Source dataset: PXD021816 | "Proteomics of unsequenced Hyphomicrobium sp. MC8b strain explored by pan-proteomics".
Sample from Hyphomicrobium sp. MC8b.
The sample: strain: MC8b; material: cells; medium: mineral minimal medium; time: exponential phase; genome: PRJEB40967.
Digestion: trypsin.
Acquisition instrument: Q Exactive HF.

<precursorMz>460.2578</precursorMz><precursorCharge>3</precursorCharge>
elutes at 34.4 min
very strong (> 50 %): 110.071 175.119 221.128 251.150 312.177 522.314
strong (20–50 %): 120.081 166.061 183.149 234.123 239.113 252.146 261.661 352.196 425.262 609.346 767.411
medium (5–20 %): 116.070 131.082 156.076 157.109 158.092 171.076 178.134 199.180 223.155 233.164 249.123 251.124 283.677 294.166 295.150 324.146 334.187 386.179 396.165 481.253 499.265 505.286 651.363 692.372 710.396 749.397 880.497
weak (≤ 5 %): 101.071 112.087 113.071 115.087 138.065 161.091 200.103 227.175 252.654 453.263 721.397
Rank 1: IHTFIGTSPLHR 0.99
Modifications: none
Chemical formula: C63H99N19O16
Precursor error: -0.1 ppm
Matched intensity: 76%
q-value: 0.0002
Order not shown by the fragments: I1-H2
Marked peaks: 175.12 is y1 | 312.18 is y2 | 425.26 is y3 | 522.31 is y4 | 261.66 is y4(2+) | 609.35 is y5 | 710.40 is y6 | 767.41 is y7 | 880.50 is y8 | 251.15 is b2 | 352.20 is b3 | 499.27 is b4 | 157.11 is y1-H2O | 158.09 is y1-NH3 | 294.17 is y2-H2O | 295.15 is y2-NH3 | 505.29 is y4-NH3 | 334.19 is b3-H2O | 481.25 is b4-H2O | 651.36 is b6-H2O | 223.16 is a2 | 221.13 is int(TF-CO) | 239.11 is int(HT) | 249.12 is int(TF) | 386.18 is int(HTF) | 110.07 is immonium H | 112.09 is immonium R-NH3 | 120.08 is immonium F